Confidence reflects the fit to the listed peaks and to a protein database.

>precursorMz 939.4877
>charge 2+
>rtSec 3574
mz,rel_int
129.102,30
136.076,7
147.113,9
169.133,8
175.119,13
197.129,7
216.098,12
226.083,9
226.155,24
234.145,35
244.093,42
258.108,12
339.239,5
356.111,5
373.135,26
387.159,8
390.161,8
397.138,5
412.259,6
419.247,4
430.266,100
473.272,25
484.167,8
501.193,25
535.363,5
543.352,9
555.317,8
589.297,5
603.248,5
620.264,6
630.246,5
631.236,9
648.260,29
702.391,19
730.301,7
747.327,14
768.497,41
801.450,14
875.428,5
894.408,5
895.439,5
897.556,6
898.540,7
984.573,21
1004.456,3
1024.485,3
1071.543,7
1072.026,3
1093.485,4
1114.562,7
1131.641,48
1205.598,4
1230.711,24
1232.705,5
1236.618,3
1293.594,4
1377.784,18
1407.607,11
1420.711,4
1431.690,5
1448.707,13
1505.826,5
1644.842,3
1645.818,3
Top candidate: NEEQFVFSEPKIPVSK (confident, 99%)
Chemical formula: C86H132N20O27
Intensity explained: 76%
Bond coverage: 11 of 15
Taxon: Mus musculus
Order not fixed by the main ion series: N1-E2, S8-E9, P10-K11, P13-V14
What each peak is:
ion	m/z
y1	147.113
y2	234.145
y4	430.266
y5	543.352
y7	768.497
y9	984.573
y10	1131.641
y11	1230.711
y12	1377.784
y13	1505.826
b2	244.093
b3	373.135
b4	501.193
b5	648.260
b6	747.327
b7	894.408
b12	1448.707
b14	1644.842
y1-H2O	129.102
y4-H2O	412.259
b2-H2O	226.083
b3-NH3	356.111
b4-NH3	484.167
b5-H2O	630.246
b5-NH3	631.236
b6-NH3	730.301
b12-NH3	1431.690
a2	216.098
a5	620.264
a12	1420.711
PV-CO internal	169.133
PV internal	197.129
PK internal	226.155
EQ internal	258.108
PKI internal	339.239
PKIPV internal	535.363

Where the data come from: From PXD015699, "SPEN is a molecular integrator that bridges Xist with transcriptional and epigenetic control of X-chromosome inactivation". organism=Mus musculus. Sample conditions: material: nuclear extract; extract: GFP-trap immunoprecipitate. Protein cleavage by trypsin. The measurements used Q Exactive HF-X as the mass spectrometer and HCD for fragmentation.